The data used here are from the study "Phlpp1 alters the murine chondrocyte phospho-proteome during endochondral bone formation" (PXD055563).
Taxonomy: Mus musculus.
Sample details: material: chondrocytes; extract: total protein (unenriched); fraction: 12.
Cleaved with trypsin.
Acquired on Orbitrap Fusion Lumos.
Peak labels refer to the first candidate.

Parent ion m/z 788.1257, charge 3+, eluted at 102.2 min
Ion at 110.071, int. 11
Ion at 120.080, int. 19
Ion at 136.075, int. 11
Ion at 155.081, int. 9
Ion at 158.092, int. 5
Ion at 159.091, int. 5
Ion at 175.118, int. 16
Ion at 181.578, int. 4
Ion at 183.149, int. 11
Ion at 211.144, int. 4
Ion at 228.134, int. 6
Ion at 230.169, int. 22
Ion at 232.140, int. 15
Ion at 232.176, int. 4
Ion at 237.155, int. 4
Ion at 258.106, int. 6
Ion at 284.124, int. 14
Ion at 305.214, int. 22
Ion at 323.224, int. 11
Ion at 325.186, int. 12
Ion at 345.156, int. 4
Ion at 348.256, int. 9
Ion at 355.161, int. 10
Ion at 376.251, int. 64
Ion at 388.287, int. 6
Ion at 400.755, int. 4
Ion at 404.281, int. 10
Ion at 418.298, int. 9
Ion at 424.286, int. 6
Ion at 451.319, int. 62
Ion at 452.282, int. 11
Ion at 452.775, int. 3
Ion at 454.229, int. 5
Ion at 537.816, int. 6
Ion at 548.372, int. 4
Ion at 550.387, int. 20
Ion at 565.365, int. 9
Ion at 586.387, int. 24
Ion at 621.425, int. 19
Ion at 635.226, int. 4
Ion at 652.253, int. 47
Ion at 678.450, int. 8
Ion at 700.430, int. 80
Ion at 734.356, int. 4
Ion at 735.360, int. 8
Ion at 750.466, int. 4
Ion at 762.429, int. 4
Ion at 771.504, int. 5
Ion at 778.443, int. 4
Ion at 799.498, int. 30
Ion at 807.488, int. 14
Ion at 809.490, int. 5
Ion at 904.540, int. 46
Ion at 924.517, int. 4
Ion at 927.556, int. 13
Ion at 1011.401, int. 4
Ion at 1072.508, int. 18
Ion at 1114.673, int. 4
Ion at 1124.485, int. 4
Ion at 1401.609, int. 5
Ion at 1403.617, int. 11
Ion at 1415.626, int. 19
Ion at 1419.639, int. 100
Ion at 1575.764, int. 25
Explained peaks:
m/z 120.080: Imm-F
m/z 155.081: int PG
m/z 183.149: int PL-CO
m/z 211.144: int PL
m/z 228.134: int LN
m/z 258.106: int GEA
m/z 284.124: int PGE
m/z 305.214: whole tag
m/z 325.186: int PLN
m/z 348.256: a1
m/z 355.161: int PGEA
m/z 376.251: b1
m/z 451.319: y1
m/z 452.775: y6^2+
m/z 454.229: int PGEAV
m/z 550.387: y2
m/z 586.387: b3
m/z 621.425: y3
m/z 700.430: b4
m/z 750.466: y4
m/z 771.504: a5
m/z 799.498: b5
m/z 807.488: y5
m/z 904.540: y6
m/z 927.556: b6
m/z 1114.673: y8
Match: (+304.21)-APLNVQFSSPLPGEAVK(+304.21)
Estimated probability: 0.99
Modified residues: a TMTpro tag on the N-terminus and a TMTpro tag on K17; Molecular formula: C96[13C]14H178N22[15N]4O30; Protein: Filamin-B (Flnb, Q80X90); Residues: 878-894; Organism: Mus musculus; Order not shown by the fragments: P2-L3, F7-S9, P10-L11
Apparently also in the isolation window: (+304.21)-FILMDC(+57.02)MEGR, charge 2, m/z 788.39; its peaks: y1 175.118, y2 232.140, b2 565.365, y5 652.253, b3 678.450, b4 809.490, b5 924.517, y8 1011.401, y9 1124.485